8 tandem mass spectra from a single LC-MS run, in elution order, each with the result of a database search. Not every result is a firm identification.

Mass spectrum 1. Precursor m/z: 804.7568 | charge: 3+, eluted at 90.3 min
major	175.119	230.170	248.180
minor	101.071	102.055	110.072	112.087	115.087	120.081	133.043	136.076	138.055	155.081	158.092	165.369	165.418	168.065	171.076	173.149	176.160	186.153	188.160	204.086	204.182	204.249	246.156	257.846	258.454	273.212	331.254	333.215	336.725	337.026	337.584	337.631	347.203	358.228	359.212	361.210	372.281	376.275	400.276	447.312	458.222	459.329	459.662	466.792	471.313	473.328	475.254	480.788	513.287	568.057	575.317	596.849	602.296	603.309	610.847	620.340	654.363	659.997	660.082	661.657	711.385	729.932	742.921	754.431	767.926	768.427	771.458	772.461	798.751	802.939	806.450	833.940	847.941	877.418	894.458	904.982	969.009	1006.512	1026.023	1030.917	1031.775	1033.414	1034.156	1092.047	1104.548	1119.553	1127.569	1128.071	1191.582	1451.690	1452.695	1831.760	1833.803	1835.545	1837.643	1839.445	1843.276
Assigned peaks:
- 175.119: y(1)
- 246.156: y(2)
- 347.203: y(3)
- 877.418: y(7)
- 1104.548: y(10)
- 1191.582: y(11)
- 1451.690: y(13)
- 904.982: y(14)++
- 969.009: y(15)++
- 1026.023: y(16)++
- 361.210: b(1)
- 475.254: b(2)
- 603.309: b(3)
- 480.788: b(4)++
- 610.847: b(6)++
- 654.363: b(7)++
- 711.385: b(9)++
- 767.926: b(10)++
- 847.941: b(11)++
- 158.092: y(1)-NH3
- 458.222: b(2)-NH3
- 333.215: a(1)
- 575.317: a(3)
- 798.751: p-NH3+++
- 101.071: imm(Q)
- 102.055: imm(E)
- 112.087: imm(R-NH3)
- 133.043: imm(C(cam))
- 136.076: imm(Y)
- 230.170: cleaved tag
- 768.427: b(10)++ M+1
- 1452.695: y(13) M+1
Candidates, best first:
* [+229.1629]-MNQK[+229.1629]PYSGGLC[+57.0215]LQETAR at M+1 [99%]
Elemental formula: C97[13C]8H173N27[15N]2O31S2
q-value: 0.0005
Stretches of unproven order: P5-Y6, L12-E14

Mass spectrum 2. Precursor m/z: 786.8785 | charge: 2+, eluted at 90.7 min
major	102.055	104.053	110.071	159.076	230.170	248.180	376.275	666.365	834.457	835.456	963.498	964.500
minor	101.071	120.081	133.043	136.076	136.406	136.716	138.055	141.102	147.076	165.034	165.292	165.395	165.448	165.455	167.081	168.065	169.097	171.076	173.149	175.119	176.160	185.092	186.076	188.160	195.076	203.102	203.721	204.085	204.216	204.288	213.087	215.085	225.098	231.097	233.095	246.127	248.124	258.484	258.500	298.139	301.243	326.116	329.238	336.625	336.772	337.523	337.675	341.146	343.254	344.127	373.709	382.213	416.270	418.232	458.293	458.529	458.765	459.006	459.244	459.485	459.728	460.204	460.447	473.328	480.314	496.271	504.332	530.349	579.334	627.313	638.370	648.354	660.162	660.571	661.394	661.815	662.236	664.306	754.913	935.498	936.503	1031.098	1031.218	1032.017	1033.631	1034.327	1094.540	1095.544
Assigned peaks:
- 147.076: y(2)
- 248.124: y(3)
- 329.238: b(1)
- 416.270: b(2)
- 579.334: b(3)
- 666.365: b(4)
- 834.457: b(6)
- 963.498: b(7)
- 1094.540: b(8)
- 460.204: y(5)-H2O
- 648.354: b(4)-H2O
- 301.243: a(1)
- 638.370: a(4)
- 935.498: a(7)
- 298.139: PAE internal
- 102.055: imm(E)
- 104.053: imm(M)
- 136.076: imm(Y)
- 230.170: cleaved tag
- 835.456: b(6) M+1
- 936.503: a(7) M+1
- 964.500: b(7) M+1
- 1095.544: b(8) M+1
Candidates, best first:
* [+229.1629]-VSYSPAEMTETGA at M+1 [99%]
Elemental formula: C64[13C]4H107N14[15N]O25S
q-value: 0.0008
Stretches of unproven order: P5-A6, T9-E10, G12-A13

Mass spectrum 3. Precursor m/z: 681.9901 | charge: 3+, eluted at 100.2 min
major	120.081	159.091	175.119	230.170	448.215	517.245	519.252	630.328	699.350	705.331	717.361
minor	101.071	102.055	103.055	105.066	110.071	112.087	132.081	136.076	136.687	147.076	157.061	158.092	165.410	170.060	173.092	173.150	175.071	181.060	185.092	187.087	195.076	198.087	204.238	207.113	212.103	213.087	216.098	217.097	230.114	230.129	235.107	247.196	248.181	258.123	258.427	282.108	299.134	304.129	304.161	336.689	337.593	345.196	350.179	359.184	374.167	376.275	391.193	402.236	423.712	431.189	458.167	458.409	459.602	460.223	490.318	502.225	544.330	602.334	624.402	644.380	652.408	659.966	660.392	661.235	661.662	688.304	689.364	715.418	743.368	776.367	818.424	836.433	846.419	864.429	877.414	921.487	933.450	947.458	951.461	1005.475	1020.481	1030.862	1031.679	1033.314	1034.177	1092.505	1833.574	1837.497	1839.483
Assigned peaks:
- 175.119: y(1)
- 304.161: y(2)
- 391.193: y(3)
- 448.215: y(4)
- 519.252: y(5)
- 705.331: y(6)
- 776.367: y(7)
- 877.414: y(8)
- 1005.475: y(9)
- 1092.505: y(10)
- 345.196: b(1)
- 460.223: b(2)
- 517.245: b(3)
- 630.328: b(4)
- 717.361: b(5)
- 864.429: b(6)
- 951.461: b(7)
- 158.092: y(1)-NH3
- 374.167: y(3)-NH3
- 431.189: y(4)-NH3
- 216.098: y(4)-NH3++
- 502.225: y(5)-NH3
- 688.304: y(6)-NH3
- 699.350: b(5)-H2O
- 846.419: b(6)-H2O
- 933.450: b(7)-H2O
- 1020.481: b(8)-H2O
- 602.334: a(4)
- 689.364: a(5)
- 836.433: a(6)
- 147.076: SS-CO internal
- 157.061: SS-H2O internal
- 173.092: TA internal
- 175.071: SS internal
- 207.113: SF-CO internal
- 212.103: QT-H2O internal
- 217.097: SF-H2O internal
- 230.114: QT internal
- 230.129: AW-CO internal
- 235.107: SF internal
- 258.123: AW internal
- 101.071: imm(Q)
- 102.055: imm(E)
- 112.087: imm(R-NH3)
- 120.081: imm(F)
- 159.091: imm(W)
- 230.170: cleaved tag
Candidates, best first:
* [+229.1629]-DDGISFSSQTAWAGSER at M+1 [99%]
Elemental formula: C84[13C]4H132N23[15N]O32
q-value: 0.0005
Stretches of unproven order: none

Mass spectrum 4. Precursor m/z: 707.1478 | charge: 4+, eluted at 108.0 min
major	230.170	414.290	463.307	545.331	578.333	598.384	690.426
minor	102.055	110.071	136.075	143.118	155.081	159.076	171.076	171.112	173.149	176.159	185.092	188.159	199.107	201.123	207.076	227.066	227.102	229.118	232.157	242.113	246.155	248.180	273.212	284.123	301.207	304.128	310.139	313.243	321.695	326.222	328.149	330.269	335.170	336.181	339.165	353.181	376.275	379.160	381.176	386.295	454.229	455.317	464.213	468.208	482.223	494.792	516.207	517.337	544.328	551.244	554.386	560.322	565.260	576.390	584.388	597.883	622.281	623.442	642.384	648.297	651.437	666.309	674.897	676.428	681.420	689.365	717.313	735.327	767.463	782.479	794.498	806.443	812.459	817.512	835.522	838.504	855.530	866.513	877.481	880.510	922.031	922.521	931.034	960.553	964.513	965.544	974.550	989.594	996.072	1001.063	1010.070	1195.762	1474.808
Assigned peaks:
- 376.275: y(1)
- 463.307: y(2)
- 232.157: y(2)++
- 578.333: y(3)
- 806.443: y(5)
- 877.481: y(6)
- 964.513: y(7)
- 301.207: b(1)
- 414.290: b(2)
- 545.331: b(3)
- 642.384: b(4)
- 838.504: b(6)
- 1195.762: b(7)
- 598.384: b(7)++
- 690.426: b(9)++
- 767.463: b(11)++
- 880.510: b(13)++
- 931.034: b(14)++
- 974.550: b(15)++
- 1010.070: b(16)++
- 560.322: y(3)-H2O
- 689.365: y(4)-H2O
- 681.420: b(9)-H2O++
- 922.031: b(14)-H2O++
- 922.521: b(14)-NH3++
- 965.544: b(15)-H2O++
- 1001.063: b(16)-H2O++
- 273.212: a(1)
- 386.295: a(2)
- 517.337: a(3)
- 143.118: AV-CO internal
- 155.081: PG internal
- 159.076: SA internal
- 171.112: AV internal
- 185.092: PS internal
- 199.107: PE-CO internal
- 201.123: VE-CO internal
- 227.102: PE internal
- 229.118: VE internal
- 242.113: SPG internal
- 284.123: GPE internal
- 310.139: PET-H2O internal
- 328.149: PET internal
- 339.165: PSPG internal
- 381.176: PGPE internal
- 455.317: K[+229.1629]P internal
- 482.223: PGPET internal
- 554.386: PVK[+229.1629] internal
- 565.260: PSPGPE internal
- 651.437: PPVK[+229.1629] internal
- 835.522: PPVK[+229.1629]PS internal
- 102.055: imm(E)
- 230.170: cleaved tag
Candidates, best first:
* [+229.1629]-ALMPPVK[+229.1629]PSPGPETSAVEDSK[+229.1629] at M+1 [99%]
Elemental formula: C117[13C]12H213N26[15N]3O38S
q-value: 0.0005
Stretches of unproven order: P5-V6, P8-S9, P10-G11, P12-E13, V17-E18

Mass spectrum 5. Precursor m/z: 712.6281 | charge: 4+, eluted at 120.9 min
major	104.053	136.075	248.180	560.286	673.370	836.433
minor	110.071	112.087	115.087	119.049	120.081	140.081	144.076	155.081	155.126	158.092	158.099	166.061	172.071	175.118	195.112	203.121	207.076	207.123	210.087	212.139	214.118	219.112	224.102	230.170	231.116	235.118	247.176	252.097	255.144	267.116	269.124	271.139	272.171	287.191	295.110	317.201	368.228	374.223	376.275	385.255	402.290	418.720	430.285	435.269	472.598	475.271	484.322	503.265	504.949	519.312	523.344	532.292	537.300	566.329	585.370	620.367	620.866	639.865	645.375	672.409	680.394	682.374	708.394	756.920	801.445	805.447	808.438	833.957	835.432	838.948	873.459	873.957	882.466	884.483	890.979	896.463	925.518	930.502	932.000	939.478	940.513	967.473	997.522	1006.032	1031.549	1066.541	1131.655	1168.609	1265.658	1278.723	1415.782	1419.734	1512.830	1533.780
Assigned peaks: nothing assigned
Candidates, best first: none found

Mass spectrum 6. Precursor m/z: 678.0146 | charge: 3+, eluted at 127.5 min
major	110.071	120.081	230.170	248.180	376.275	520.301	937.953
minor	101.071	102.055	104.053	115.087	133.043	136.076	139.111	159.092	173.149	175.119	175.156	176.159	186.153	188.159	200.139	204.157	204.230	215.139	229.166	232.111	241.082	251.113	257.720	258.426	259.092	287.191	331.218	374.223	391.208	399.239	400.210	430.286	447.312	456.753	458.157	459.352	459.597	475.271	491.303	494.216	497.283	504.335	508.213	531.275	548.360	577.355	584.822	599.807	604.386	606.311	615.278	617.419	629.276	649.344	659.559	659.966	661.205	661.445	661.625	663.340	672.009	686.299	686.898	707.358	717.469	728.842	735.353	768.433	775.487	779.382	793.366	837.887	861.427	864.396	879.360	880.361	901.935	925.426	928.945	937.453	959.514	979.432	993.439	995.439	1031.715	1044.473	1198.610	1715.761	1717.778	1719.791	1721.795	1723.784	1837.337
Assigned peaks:
- 376.275: y(1)
- 447.312: y(2)
- 548.360: y(3)
- 661.445: y(4)
- 775.487: y(5)
- 520.301: y(7)++
- 584.822: y(8)++
- 649.344: y(9)++
- 779.382: y(11)++
- 287.191: b(1)
- 374.223: b(2)
- 475.271: b(3)
- 606.311: b(4)
- 735.353: b(5)
- 864.396: b(6)
- 993.439: b(7)
- 430.286: y(2)-NH3
- 707.358: a(5)
- 672.009: p-H2O+++
- 102.055: imm(E)
- 104.053: imm(M)
- 230.170: cleaved tag
Candidates, best first:
* [+229.1629]-GSTMEEELENITAK[+229.1629] plus a sodium ion in place of a proton (+21.982 Da), site not determined [90%]

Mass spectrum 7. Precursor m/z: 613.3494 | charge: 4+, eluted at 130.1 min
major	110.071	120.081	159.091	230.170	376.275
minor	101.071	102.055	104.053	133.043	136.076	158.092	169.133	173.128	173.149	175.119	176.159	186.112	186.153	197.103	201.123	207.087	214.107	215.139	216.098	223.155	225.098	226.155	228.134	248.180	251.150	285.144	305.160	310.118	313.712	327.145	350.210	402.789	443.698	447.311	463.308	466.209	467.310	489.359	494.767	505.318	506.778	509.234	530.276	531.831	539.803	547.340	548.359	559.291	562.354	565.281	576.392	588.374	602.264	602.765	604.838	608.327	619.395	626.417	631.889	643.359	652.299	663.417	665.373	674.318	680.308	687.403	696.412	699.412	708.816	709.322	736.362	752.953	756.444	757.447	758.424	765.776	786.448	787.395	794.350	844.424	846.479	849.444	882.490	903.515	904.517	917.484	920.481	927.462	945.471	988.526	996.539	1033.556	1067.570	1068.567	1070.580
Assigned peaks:
- 376.275: y(1)
- 402.789: y(3)++
- 467.310: y(4)++
- 531.831: y(5)++
- 588.374: y(6)++
- 631.889: y(7)++
- 696.412: y(8)++
- 752.953: y(9)++
- 559.291: b(3)
- 674.318: b(4)
- 787.395: b(5)
- 844.424: b(6)
- 945.471: b(7)
- 687.403: y(8)-H2O++
- 927.462: b(7)-H2O
- 102.055: imm(E)
- 230.170: cleaved tag
Candidates, best first:
* [+229.1629]-VDDDLGTIESLEEAK[+229.1629]K[+229.1629] at M+1 [98%]
Elemental formula: C98[13C]12H184N21[15N]3O37
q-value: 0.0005
Stretches of unproven order: V1-D3, A14-K15

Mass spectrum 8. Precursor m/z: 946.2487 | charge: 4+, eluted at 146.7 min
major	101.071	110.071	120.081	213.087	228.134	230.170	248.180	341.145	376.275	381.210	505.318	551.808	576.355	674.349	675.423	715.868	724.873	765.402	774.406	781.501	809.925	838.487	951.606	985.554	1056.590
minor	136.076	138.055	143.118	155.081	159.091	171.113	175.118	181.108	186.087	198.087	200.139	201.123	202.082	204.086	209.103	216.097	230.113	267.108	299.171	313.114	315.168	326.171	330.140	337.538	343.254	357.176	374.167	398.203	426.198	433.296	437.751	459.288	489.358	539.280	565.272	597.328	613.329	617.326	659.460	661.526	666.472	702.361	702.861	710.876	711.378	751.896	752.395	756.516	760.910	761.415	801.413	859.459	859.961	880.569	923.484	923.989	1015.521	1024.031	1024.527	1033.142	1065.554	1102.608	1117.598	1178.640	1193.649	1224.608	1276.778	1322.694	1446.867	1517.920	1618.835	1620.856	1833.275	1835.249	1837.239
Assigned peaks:
- 376.275: y(1)
- 505.318: y(2)
- 576.355: y(3)
- 675.423: y(4)
- 838.487: y(5)
- 985.554: y(6)
- 1056.590: y(7)
- 1193.649: y(8)
- 597.328: y(8)++
- 1322.694: y(9)
- 1620.856: y(12)
- 761.415: b(4)
- 381.210: b(4)++
- 437.751: b(5)++
- 1102.608: b(7)
- 551.808: b(7)++
- 617.326: b(8)++
- 674.349: b(9)++
- 724.873: b(10)++
- 774.406: b(11)++
- 1618.835: b(12)
- 809.925: b(12)++
- 859.459: b(13)++
- 923.484: b(14)++
- 1024.031: b(16)++
- 715.868: b(10)-H2O++
- 765.402: b(11)-H2O++
- 801.413: b(12)-NH3++
- 1015.521: b(16)-NH3++
- 143.118: VA-CO internal
- 171.113: VA internal
- 181.108: HA-CO internal
- 186.087: AN internal
- 198.087: NT-H2O internal
- 200.139: VQ-CO internal
- 201.123: TV internal
- 202.082: SN internal
- 209.103: HA internal
- 213.087: PD internal
- 216.097: NT internal
- 228.134: VQ internal
- 267.108: EH internal
- 299.171: AVQ internal
- 315.168: NTV internal
- 326.171: PDL internal
- 330.140: QSN internal
- 357.176: NLE internal
- 101.071: imm(Q)
- 110.071: imm(H)
- 120.081: imm(F)
- 136.076: imm(Y)
- 230.170: cleaved tag
- 859.961: b(13)++ M+1
- 923.989: b(14)++ M+1
- 1024.527: b(16)++ M+1
Candidates, best first:
* [+229.1629]-YRPDLIDMNTVAVQSNLANLEHAFYVAEK[+229.1629] at M+2 [45%]
* [+229.1629]-YRPDLIDMNTVAVQSN[+0.9840]LANLEHAFYVAEK[+229.1629] at M+1 [40%]
* [+229.1629]-YRPDLIDMNTVAVQSNLAN[+0.9840]LEHAFYVAEK[+229.1629] at M+1 [10%]
* [+229.1629]-YRPDLIDMNTVAVQ[+0.9840]SNLANLEHAFYVAEK[+229.1629] at M+1 [5%]

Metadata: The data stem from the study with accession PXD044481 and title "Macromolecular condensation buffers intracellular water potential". Source organism: Mus musculus. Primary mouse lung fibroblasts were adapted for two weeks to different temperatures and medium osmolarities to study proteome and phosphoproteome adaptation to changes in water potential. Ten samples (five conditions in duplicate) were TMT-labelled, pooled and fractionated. Recorded for this sample: material: primary lung fibroblasts; tmt channels: control, hypoosmotic, hyperosmotic, low temperature, high temperature (duplicates) mixed in one run. Digest: trypsin. The fragmentation method was HCD, and the measurements were made on Q Exactive.